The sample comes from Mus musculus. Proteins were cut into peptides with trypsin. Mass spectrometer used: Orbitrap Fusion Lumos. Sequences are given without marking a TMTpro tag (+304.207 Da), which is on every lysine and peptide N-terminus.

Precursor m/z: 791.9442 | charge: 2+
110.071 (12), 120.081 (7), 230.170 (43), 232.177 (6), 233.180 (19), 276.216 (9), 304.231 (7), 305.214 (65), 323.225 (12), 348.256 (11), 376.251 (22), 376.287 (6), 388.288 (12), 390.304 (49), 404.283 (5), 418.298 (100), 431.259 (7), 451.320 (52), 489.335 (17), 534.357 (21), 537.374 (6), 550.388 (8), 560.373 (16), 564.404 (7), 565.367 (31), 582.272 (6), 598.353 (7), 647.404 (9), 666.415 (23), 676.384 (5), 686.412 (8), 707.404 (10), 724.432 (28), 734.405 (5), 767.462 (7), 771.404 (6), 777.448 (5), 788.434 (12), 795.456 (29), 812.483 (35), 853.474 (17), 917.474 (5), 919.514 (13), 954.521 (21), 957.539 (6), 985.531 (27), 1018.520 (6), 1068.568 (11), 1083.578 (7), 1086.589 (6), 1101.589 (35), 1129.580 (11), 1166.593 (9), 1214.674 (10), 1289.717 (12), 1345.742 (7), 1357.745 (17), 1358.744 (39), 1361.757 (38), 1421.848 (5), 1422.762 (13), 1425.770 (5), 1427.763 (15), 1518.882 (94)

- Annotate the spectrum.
  y1 451.320
y2 598.353
y3 788.434
y4 917.474
y5 1018.520
b1 418.298
b2 565.367
b3 666.415
b4 795.456
b5 985.531
y2-CH4SO 534.357
y3-CH4SO 724.432
y3-NH3 771.404
y4-CH4SO 853.474
y5-CH4SO 954.521
y6-CH4SO 1101.589
b4-H2O 777.448
b6-CH4SO 1068.568
a1 390.304
a2 537.374
a4 767.462
a5 957.539
imm. F 120.081
whole tag 305.214

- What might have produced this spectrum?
    IFTEW[+3.9949]M[+15.9949]K, probability 0.90

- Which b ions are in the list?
  b1, b2, b3, b4 and b5.